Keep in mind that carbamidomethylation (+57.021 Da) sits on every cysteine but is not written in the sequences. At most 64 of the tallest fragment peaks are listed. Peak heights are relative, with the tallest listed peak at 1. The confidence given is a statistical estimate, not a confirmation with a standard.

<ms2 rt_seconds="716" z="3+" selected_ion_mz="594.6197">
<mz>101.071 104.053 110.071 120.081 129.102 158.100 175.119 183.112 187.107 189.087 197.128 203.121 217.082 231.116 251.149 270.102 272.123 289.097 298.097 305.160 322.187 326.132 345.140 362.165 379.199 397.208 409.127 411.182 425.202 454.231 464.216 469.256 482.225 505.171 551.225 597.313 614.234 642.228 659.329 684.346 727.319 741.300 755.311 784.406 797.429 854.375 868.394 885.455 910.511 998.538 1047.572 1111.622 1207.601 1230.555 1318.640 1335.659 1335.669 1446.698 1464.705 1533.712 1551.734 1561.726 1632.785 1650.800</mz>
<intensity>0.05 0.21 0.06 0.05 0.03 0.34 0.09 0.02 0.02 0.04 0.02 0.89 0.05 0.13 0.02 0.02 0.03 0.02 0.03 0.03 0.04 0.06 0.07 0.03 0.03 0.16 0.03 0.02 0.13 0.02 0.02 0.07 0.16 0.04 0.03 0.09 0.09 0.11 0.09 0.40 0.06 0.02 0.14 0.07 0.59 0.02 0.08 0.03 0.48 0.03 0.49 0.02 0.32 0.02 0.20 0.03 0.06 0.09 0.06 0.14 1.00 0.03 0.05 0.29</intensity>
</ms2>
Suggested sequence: MVSEQCHLLSQFFR (0.99)
PTMs: only the fixed ones
Calculated monoisotopic mass: 1780.8389 Da
Bond coverage: 13 of 13
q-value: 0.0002
Order not fixed by the main ion series: none
Labelled peaks:
y(1): 175.119
y(2): 322.187
y(3): 469.256
y(4): 597.313
y(5): 684.346
y(6): 797.429
y(7): 910.511
y(8): 1047.572
y(9): 1207.601
y(10): 1335.659
y(11): 1464.705
y(12): 1551.734
y(13): 1650.800
b(2): 231.116
y(2)-NH3: 305.160
y(10)-NH3: 1318.640
y(10)-H2O++: 659.329
y(11)-H2O: 1446.698
y(12)-H2O: 1533.712
y(13)-H2O: 1632.785
a(2): 203.121
internal VS: 187.107
internal SE-CO: 189.087
internal SE: 217.082
internal HL: 251.149
internal CH-CO: 270.102
internal QC: 289.097
internal CH: 298.097
internal SEQ: 345.140
internal CHL: 411.182
internal SEQC: 505.171
immonium Q: 101.071
immonium M: 104.053
immonium H: 110.071
immonium F: 120.081

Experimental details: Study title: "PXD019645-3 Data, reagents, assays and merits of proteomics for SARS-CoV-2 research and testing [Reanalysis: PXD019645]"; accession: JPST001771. Proteolytic enzyme: trypsin. The instrument used was Orbitrap Fusion Lumos.